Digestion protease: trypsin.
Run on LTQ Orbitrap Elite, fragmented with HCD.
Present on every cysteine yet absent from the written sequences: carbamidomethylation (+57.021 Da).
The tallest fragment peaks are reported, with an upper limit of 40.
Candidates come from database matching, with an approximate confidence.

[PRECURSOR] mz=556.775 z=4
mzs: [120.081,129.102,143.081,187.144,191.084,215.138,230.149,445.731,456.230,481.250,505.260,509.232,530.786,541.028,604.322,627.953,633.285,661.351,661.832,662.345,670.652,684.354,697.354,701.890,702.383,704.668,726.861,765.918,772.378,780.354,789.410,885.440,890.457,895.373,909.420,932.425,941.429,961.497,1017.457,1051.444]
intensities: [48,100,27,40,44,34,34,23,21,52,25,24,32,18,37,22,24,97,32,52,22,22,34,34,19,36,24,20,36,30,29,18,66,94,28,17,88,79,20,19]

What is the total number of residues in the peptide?
Length: 20 residues.

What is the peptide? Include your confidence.
LTKPDEM[Oxidation]ADFVATQGVDKDK - confident

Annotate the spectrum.
120.081  imm(F)
129.102  y1-18
187.144  a2
215.138  b2
230.149  int(TK)
445.731  y8(2+)
481.250  y9(2+)
505.260  y4
509.232  b9(2+)
530.786  y10(2+)
604.322  y5
627.953  y17(3+)
661.351  y6
661.832  y12(2+)
670.652  y18(3+)
684.354  b6
697.354  y13(2+)
772.378  y7-17
789.410  y7
890.457  y8
909.420  b17-17(2+)
932.425  y17-18(2+)
941.429  y17(2+)
961.497  y9
1017.457  b9

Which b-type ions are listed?
b2, b6 and b9.

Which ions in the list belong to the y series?
y4, y5, y6, y7, y8, y9, y10, y12, y13, y17 and y18.